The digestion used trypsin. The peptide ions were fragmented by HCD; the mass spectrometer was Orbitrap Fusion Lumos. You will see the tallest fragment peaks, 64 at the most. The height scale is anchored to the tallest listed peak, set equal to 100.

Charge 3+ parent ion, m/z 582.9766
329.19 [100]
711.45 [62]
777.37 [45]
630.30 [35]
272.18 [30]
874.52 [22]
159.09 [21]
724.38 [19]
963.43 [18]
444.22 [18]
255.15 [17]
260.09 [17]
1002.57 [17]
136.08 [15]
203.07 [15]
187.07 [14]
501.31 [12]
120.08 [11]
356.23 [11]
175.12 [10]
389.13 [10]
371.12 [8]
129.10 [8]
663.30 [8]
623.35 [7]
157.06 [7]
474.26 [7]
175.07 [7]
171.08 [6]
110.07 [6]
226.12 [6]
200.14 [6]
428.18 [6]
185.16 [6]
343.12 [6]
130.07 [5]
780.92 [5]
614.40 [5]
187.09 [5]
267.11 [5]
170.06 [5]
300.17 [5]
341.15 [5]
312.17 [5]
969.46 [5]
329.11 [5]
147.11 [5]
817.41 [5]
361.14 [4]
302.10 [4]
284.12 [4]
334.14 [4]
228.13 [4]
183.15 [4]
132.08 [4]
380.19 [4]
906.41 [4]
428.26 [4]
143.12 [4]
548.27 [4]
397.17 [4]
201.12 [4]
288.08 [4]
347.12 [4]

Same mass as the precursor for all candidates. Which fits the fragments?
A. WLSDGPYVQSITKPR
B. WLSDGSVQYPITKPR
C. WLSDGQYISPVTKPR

Choose B, WLSDGSVQYPITKPR.

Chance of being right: 0.99
Explained peaks: 136.08 imm(Y); 159.09 imm(W); 175.12 y1; 260.09 SDG internal; 272.18 y2; 300.17 b2; 347.12 SDGS internal; 356.23 y6^2+; 501.31 y4; 614.40 y5; 623.35 y11^2+; 711.45 y6; 724.38 y13^2+; 780.92 y14^2+; 874.52 y7; 1002.57 y8